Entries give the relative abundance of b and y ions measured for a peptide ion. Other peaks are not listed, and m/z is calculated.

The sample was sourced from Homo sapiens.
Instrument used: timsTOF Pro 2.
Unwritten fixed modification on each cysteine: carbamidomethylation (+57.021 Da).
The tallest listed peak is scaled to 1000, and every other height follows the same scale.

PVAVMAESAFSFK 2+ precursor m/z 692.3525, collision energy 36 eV
MZ 268.17 INT 1000 <b3>
MZ 381.21 INT 873 <y3>
MZ 1116.54 INT 720 <y10>
MZ 498.27 INT 695 <b5>
MZ 367.23 INT 669 <b4>
MZ 1017.47 INT 559 <y9>
MZ 686.35 INT 508 <y6>
MZ 528.28 INT 475 <y4>
MZ 1187.58 INT 466 <y11>
MZ 886.43 INT 424 <y8>
MZ 1286.64 INT 398 <y12>
MZ 599.32 INT 390 <y5>
MZ 815.39 INT 331 <y7>

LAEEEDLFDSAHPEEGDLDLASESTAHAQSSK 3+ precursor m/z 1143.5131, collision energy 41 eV
MZ 858.91 INT 1000 <y17++>
MZ 1192.52 INT 750 <b22++>
MZ 1105.00 INT 472 <y21++>
MZ 1429.14 INT 398 <y27++>
MZ 728.37 INT 380 <y7>
MZ 947.44 INT 380 <b8>
MZ 1149.49 INT 380 <b10>
MZ 916.45 INT 324 <y9>
MZ 1045.49 INT 93 <y10>

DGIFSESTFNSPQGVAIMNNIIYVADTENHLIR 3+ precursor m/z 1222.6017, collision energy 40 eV
MZ 584.31 INT 1000 <y10++>
MZ 722.38 INT 627 <y12++>
MZ 520.24 INT 571 <b5>
MZ 1284.67 INT 556 <y23++>
MZ 1192.62 INT 516 <y21++>
MZ 958.49 INT 508 <y16++>
MZ 1341.69 INT 452 <y24++>
MZ 649.28 INT 444 <b6>
MZ 1068.54 INT 373 <y9>
MZ 837.36 INT 365 <b8>
MZ 1098.47 INT 333 <b10>
MZ 984.43 INT 302 <b9>
MZ 736.31 INT 214 <b7>
MZ 433.21 INT 159 <b4>

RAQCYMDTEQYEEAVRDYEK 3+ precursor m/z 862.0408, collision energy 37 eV
MZ 723.79 INT 1000 <b11++>
MZ 925.37 INT 748 <b7>
MZ 809.42 INT 738 <y6>
MZ 1009.49 INT 708 <y8>
MZ 1219.50 INT 622 <b19++>
MZ 1073.45 INT 543 <b17++>
MZ 1301.60 INT 476 <y10>
MZ 880.45 INT 437 <y7>
MZ 679.30 INT 417 <b5>
MZ 1283.51 INT 291 <b10>
MZ 439.22 INT 223 <y3>

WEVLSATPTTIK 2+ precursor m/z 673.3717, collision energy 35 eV
MZ 559.34 INT 1000 <y5>
MZ 1030.61 INT 717 <y10>
MZ 615.31 INT 692 <b5>
MZ 818.46 INT 575 <y8>
MZ 528.28 INT 500 <b4>
MZ 415.20 INT 483 <b3>
MZ 931.55 INT 458 <y9>
MZ 316.13 INT 450 <b2>
MZ 660.39 INT 450 <y6>
MZ 731.43 INT 325 <y7>
MZ 1159.66 INT 292 <y11>

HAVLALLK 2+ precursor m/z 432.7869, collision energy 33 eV
MZ 492.29 INT 1000 <b5>
MZ 308.17 INT 647 <b3>
MZ 605.38 INT 267 <b6>
MZ 727.51 INT 258 <y7>
MZ 421.26 INT 253 <b4>